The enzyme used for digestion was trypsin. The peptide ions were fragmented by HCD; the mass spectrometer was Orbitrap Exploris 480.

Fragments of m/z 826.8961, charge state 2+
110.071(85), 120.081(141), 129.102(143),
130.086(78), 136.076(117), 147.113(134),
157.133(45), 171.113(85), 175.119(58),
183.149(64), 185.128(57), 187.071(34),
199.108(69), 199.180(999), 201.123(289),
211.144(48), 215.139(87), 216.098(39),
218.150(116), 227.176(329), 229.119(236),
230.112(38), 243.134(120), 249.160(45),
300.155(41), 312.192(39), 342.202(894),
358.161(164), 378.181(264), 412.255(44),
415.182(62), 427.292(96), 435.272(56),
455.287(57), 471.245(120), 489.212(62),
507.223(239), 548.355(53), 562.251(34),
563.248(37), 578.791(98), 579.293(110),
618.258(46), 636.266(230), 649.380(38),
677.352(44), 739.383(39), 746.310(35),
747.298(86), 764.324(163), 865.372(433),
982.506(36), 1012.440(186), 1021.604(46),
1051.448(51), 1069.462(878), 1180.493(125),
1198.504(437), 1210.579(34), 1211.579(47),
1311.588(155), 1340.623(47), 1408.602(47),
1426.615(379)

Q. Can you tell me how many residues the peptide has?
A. 14 residues long.

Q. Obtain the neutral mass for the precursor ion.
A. It comes to 1651.778 Da, via (m/z − 1.00728) × 2.

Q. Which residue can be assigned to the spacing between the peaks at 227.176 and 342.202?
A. The distance between the peaks is 115.026, which fits the residue mass of aspartate (D), 115.027.

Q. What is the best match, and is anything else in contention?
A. LIDLEGFTQEEC[+57.0215]AK
Probability correct: 99%
Runners-up: none

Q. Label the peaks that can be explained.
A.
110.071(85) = ?, 120.081(141) = imm F, 129.102(143) = y1-H2O,
130.086(78) = y1-NH3, 136.076(117) = ?, 147.113(134) = y1,
157.133(45) = ?, 171.113(85) = ?, 175.119(58) = ?,
183.149(64) = ?, 185.128(57) = ?, 187.071(34) = EG internal,
199.108(69) = ?, 199.180(999) = a2, 201.123(289) = y2-NH3,
211.144(48) = ?, 215.139(87) = LE-CO internal, 216.098(39) = ?,
218.150(116) = y2, 227.176(329) = b2, 229.119(236) = ID internal,
230.112(38) = TQ internal, 243.134(120) = LE internal, 249.160(45) = ?,
300.155(41) = LEG internal, 312.192(39) = ?, 342.202(894) = b3,
358.161(164) = DLE internal, 378.181(264) = y3, 412.255(44) = ?,
415.182(62) = DLEG internal, 427.292(96) = a4, 435.272(56) = ?,
455.287(57) = b4, 471.245(120) = IDLE internal, 489.212(62) = y4-H2O,
507.223(239) = y4, 548.355(53) = ?, 562.251(34) = ?,
563.248(37) = ?, 578.791(98) = ?, 579.293(110) = ?,
618.258(46) = y5-H2O, 636.266(230) = y5, 649.380(38) = ?,
677.352(44) = ?, 739.383(39) = ?, 746.310(35) = y6-H2O,
747.298(86) = y6-NH3, 764.324(163) = y6, 865.372(433) = y7,
982.506(36) = ?, 1012.440(186) = y8, 1021.604(46) = ?,
1051.448(51) = y9-H2O, 1069.462(878) = y9, 1180.493(125) = y10-H2O,
1198.504(437) = y10, 1210.579(34) = ?, 1211.579(47) = ?,
1311.588(155) = y11, 1340.623(47) = ?, 1408.602(47) = y12-H2O,
1426.615(379) = y12